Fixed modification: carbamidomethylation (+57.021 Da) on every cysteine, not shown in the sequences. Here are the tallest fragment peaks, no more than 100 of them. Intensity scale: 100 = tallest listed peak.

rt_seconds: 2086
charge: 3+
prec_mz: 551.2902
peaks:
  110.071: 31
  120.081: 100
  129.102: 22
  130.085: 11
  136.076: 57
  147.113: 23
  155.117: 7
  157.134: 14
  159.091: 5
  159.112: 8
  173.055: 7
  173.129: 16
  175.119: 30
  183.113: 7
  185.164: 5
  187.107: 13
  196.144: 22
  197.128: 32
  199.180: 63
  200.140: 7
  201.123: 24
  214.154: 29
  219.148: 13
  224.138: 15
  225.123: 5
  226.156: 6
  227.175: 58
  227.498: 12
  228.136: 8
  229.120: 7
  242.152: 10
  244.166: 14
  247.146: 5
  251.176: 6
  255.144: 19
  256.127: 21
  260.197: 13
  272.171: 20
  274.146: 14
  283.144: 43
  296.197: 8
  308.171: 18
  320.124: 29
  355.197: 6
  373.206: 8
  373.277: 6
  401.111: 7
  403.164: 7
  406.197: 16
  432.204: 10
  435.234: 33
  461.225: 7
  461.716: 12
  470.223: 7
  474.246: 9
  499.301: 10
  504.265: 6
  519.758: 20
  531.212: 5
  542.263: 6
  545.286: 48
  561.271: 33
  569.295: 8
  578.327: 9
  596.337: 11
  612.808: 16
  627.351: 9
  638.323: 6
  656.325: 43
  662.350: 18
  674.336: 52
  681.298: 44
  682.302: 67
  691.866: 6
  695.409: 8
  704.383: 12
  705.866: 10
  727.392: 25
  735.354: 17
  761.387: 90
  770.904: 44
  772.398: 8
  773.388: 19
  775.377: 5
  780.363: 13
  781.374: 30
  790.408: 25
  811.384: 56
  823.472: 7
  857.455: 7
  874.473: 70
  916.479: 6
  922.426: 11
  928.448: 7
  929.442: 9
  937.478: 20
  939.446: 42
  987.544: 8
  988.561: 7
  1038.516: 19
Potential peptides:
- QLVSSVVQHELCPR | 0.99
Chemical formula: C70H118N22O22S | Calculated monoisotopic mass: 1650.8512 Da | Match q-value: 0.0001 | Neutral mass: 1650.849 Da | Order taken from the database: Q1-L2
Assignments:
175.12,y1
272.17,y2
432.20,y3
545.29,y4
674.34,y5
811.38,y6
406.20,y6(2+)
939.45,y7
470.22,y7(2+)
1038.52,y8
519.76,y8(2+)
569.30,y9(2+)
612.81,y10(2+)
656.33,y11(2+)
705.87,y12(2+)
242.15,b2
255.14,y2-NH3
922.43,y7-NH3
461.23,y7-H2O(2+)
461.72,y7-NH3(2+)
224.14,b2-H2O
225.12,b2-NH3
596.34,b6-H2O
695.41,b7-H2O
823.47,b8-H2O
214.15,a2
373.21,int VSSV
403.16,int ELC
110.07,H immonium

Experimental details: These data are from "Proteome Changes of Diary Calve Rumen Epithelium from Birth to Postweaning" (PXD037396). The sample comes from Bos taurus. Experimental condition: strain: Holstein; material: rumen epithelium. Protease for the digest: trypsin. Spectra from Q Exactive HF, fragmentation method HCD.